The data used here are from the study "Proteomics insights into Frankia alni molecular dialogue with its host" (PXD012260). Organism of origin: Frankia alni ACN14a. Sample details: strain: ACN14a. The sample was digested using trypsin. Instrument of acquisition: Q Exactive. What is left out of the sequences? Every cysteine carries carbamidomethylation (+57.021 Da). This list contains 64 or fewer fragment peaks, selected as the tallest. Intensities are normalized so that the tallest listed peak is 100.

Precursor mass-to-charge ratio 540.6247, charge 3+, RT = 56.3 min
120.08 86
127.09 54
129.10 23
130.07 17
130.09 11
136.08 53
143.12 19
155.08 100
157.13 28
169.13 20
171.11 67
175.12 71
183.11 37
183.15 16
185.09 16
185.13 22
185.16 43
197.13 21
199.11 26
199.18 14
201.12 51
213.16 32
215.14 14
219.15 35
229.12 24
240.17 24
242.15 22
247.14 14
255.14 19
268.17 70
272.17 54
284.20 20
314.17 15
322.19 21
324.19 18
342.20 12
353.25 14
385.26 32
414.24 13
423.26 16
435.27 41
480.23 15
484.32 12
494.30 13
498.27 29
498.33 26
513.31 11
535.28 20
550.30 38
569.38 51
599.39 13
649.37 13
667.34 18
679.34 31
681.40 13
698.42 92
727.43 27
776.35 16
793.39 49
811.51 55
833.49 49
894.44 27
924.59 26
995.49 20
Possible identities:
1. EVLVALTTNEDLFR	high, 99%
Modified residues: none
Molecular formula: C72H118N18O24
Monoisotopic mass: 1618.8566 Da
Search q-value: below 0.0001
From protein: ATPase (FRAAL2341, Q0RN99)
Location: 350-363
Protein's organism: Frankia alni
Measured neutral mass: 1618.852 Da
Fragment ions:
120.08 86 immonium F
127.09 54 ?
129.10 23 ?
130.07 17 ?
130.09 11 ?
136.08 53 ?
143.12 19 ?
155.08 100 ?
157.13 28 ?
169.13 20 ?
171.11 67 ?
175.12 71 y1
183.11 37 ?
183.15 16 ?
185.09 16 ?
185.13 22 ?
185.16 43 ?
197.13 21 ?
199.11 26 ?
199.18 14 ?
201.12 51 a2
213.16 32 ?
215.14 14 ?
219.15 35 ?
229.12 24 b2
240.17 24 ?
242.15 22 ?
247.14 14 ?
255.14 19 ?
268.17 70 ?
272.17 54 ?
284.20 20 internal LVA
314.17 15 ?
322.19 21 y2
324.19 18 b3-H2O
342.20 12 b3
353.25 14 ?
385.26 32 ?
414.24 13 ?
423.26 16 b4-H2O
435.27 41 y3
480.23 15 ?
484.32 12 ?
494.30 13 b5-H2O
498.27 29 ?
498.33 26 ?
513.31 11 ?
535.28 20 ?
550.30 38 y4
569.38 51 ?
599.39 13 ?
649.37 13 ?
667.34 18 ?
679.34 31 y5
681.40 13 ?
698.42 92 ?
727.43 27 ?
776.35 16 y6-NH3
793.39 49 y6
811.51 55 ?
833.49 49 ?
894.44 27 y7
924.59 26 ?
995.49 20 y8